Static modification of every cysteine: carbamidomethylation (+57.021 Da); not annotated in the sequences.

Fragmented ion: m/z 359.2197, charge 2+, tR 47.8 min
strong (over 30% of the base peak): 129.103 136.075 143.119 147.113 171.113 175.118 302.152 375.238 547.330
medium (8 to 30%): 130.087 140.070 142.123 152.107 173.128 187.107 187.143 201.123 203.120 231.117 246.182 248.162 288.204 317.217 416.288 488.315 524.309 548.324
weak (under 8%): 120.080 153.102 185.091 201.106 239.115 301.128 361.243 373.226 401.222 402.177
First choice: AVMVAVK [confident, 99%]
Elemental formula: C32H60N8O8S | Precursor mass error: -0.9 ppm | Intensity explained: 59% | Protein: Isoleucine--tRNA ligase, cytoplasmic (Iars1, F1LS86) | Protein positions: 911-917 | Neutral mass: 716.425 Da | Order not shown by the fragments: A1-V2
Fragment matches: y1 = 147.113; y2 = 246.182; y3 = 317.217; y4 = 416.288; y5 = 547.330; b2 = 171.113; b3 = 302.152; b4 = 401.222; y1-H2O = 129.103; y1-NH3 = 130.087; b2-H2O = 153.102; a2 = 143.119; a4 = 373.226; int(VM-CO) = 203.120; int(VM) = 231.117

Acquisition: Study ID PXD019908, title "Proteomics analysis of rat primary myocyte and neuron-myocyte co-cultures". Organism of origin: Rattus norvegicus. Sample conditions: material: neonatal cardiomyocyte and sympathetic neuron co-culture cells; treatment: co-culture with sympathetic stellate neurons. Proteins were digested with trypsin. Source instrument: Q Exactive.